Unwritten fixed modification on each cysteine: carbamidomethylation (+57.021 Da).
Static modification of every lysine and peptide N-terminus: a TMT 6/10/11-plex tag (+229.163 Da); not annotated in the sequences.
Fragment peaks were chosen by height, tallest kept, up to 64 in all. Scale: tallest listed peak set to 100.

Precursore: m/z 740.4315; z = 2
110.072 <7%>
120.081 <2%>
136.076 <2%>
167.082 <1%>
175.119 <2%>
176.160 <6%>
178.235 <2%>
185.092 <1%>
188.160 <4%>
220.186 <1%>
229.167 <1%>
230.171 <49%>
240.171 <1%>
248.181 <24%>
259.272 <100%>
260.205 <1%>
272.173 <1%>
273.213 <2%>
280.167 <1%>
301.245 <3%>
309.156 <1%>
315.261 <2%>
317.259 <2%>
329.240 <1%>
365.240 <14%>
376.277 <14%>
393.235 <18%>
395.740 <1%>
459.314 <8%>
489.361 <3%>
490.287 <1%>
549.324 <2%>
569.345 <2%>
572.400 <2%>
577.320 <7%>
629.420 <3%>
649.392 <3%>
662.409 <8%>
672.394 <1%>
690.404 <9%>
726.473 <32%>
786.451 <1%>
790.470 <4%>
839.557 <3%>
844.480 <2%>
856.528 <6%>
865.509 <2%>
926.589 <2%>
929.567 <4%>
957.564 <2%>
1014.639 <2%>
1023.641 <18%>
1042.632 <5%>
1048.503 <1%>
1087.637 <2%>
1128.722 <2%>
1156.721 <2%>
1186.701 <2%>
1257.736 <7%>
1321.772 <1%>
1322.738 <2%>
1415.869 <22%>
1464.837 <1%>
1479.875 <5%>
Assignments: immonium Y = 136.076, tag ion = 230.171, a1 = 365.240, y1 = 376.277, b1 = 393.235, y5²⁺ = 395.740, y2-CH4SO = 459.314, b2 = 490.287, a3 = 549.324, y3-CH4SO = 572.400, b3 = 577.320, y4-CH4SO = 629.420, a4 = 662.409, b4-H2O = 672.394, b4 = 690.404, y5-CH4SO = 726.473, y5 = 790.470, y6-CH4SO = 839.557, b6 = 844.480, y7-CH4SO = 926.589, a7 = 929.567, b7 = 957.564, y8-CH4SO = 1023.641, y8 = 1087.637, p = 1479.875
Best hit: YPSLPGIM(+15.99)K
Estimated probability: 0.90
Modified residues: oxidation on M8
Elemental formula: C63[13C]8H116N12[15N]2O17S
Calculated monoisotopic mass: 1478.8573 Da
Precursor error: -6.0 ppm
Explained intensity: 48%
Cleavages seen: 7 of 8
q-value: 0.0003
Source protein: Electron transfer flavoprotein subunit beta (etfB, P94550)
Location: 185-193
Stretches of unproven order: P5-G6

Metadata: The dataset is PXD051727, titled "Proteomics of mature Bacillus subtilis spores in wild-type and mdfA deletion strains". This one is from Bacillus subtilis PY79. Sample details: strain: PY79; material: mature spores; extract: high pH reversed-phase peptide fraction; fraction: 6. Proteolysis: trypsin. Note that the instrument was Orbitrap Fusion.